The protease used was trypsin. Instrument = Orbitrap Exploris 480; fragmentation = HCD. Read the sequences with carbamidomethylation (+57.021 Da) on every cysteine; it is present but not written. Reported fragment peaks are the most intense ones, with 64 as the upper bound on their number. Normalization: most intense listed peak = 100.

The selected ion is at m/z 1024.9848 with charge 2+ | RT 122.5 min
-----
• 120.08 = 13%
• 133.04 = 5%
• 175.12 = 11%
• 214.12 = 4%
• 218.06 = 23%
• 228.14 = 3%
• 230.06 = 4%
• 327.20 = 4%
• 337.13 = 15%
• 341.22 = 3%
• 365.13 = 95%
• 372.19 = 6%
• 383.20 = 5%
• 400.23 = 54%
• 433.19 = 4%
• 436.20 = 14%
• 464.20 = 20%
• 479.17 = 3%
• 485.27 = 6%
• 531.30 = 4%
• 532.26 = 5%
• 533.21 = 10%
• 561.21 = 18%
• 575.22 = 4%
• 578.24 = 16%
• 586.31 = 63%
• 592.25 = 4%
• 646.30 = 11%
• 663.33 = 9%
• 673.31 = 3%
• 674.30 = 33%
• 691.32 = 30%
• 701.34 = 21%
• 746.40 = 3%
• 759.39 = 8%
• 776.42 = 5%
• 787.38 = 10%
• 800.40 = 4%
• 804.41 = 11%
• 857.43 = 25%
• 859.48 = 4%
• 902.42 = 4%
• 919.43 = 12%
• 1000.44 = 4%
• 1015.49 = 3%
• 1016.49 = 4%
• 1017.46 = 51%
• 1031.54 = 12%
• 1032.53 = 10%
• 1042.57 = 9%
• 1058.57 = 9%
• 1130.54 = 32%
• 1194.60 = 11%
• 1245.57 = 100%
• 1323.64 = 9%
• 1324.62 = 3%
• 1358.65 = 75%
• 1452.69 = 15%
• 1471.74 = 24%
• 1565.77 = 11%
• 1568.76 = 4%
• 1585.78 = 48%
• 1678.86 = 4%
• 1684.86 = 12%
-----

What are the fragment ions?
imm F = 120.08; a1 = 133.04; y1 = 175.12; internal-VN = 214.12; b2 = 218.06; internal-NL = 228.14; internal-VNL = 327.20; a3 = 337.13; internal-NLI = 341.22; b3 = 365.13; y3-NH3 = 383.20; y3 = 400.23; a4 = 436.20; b4 = 464.20; b5-NH3 = 561.21; b5 = 578.24; y4 = 586.31; a6 = 663.33; b6-H2O = 673.31; b6-NH3 = 674.30; b6 = 691.32; y5 = 701.34; a7 = 776.42; b7-NH3 = 787.38; y6 = 800.40; b7 = 804.41; y7 = 857.43; b8 = 919.43; y8-NH3 = 1000.44; b9-NH3 = 1015.49; b9-NH3 M+1 = 1016.49; y8 = 1017.46; b9 = 1032.53; y9 = 1130.54; y10 = 1245.57; y11 = 1358.65; y12 = 1471.74; y13-NH3 = 1568.76; y13 = 1585.78; y14 = 1684.86

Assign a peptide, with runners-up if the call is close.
{"CGFVNLIDICGVDWPQR": 0.99}